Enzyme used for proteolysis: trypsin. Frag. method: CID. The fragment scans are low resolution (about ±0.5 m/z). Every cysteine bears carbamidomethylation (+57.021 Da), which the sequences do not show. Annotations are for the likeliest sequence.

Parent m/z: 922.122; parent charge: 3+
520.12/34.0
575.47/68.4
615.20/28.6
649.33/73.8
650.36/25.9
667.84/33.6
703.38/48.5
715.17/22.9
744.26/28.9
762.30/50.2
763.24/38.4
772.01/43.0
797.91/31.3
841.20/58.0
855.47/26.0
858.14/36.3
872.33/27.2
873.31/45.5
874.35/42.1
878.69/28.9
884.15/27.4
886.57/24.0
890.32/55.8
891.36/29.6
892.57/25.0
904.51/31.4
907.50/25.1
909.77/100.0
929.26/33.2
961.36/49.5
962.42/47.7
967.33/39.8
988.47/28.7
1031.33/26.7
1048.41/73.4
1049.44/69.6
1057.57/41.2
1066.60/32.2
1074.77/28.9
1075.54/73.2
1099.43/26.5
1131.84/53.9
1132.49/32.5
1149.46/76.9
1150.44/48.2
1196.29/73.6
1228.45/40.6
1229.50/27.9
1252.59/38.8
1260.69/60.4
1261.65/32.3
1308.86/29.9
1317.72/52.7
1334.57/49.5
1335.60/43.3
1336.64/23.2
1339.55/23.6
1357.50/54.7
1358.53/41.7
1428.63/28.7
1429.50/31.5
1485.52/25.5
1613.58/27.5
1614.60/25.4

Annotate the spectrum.
615.20 -> b10²⁺, 715.17 -> b12²⁺, 772.01 -> b14²⁺, 858.14 -> b16²⁺, 890.32 -> y17²⁺, 1099.43 -> b9, 1132.49 -> y21²⁺, 1228.45 -> b10, 1229.50 -> b10 M+1, 1339.55 -> b11-H2O, 1357.50 -> b11, 1358.53 -> b11 M+1, 1428.63 -> b12, 1429.50 -> b12 M+1, 1485.52 -> b13, 1613.58 -> b15, 1614.60 -> b15 M+1

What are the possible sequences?
ELEEISERLEEAGGATSAQVEM(+15.99)NKK (highly likely, 90%)

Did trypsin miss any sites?
The number of missed sites is 2: after R8 and K24.

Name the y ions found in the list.
y17 and y21.